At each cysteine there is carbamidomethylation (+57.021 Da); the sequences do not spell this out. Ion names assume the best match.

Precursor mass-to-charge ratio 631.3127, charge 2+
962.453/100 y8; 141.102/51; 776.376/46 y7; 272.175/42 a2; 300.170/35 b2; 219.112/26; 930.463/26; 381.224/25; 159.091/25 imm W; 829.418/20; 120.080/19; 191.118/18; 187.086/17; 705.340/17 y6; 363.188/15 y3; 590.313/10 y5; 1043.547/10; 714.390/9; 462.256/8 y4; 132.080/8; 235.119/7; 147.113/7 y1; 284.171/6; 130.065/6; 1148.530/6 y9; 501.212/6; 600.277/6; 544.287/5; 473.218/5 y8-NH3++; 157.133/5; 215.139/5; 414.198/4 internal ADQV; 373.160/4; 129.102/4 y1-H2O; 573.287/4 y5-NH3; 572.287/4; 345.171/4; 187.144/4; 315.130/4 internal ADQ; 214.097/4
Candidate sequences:
- LWWADQVSEK - 99%
Modifications: none
Calculated mass: 1260.6139 Da
Precursor mass error: -2.4 ppm
Explained intensity: 53%
Cleavages seen: 8 of 9
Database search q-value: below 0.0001
Species: Homo sapiens

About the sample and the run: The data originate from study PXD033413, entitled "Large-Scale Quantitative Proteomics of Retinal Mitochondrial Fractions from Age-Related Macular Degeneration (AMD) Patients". The sample derives from Homo sapiens. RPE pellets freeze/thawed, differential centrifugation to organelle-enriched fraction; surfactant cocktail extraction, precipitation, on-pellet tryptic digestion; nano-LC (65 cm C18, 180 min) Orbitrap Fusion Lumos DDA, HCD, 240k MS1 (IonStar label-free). Digestion: trypsin. MS used: Orbitrap Fusion Lumos.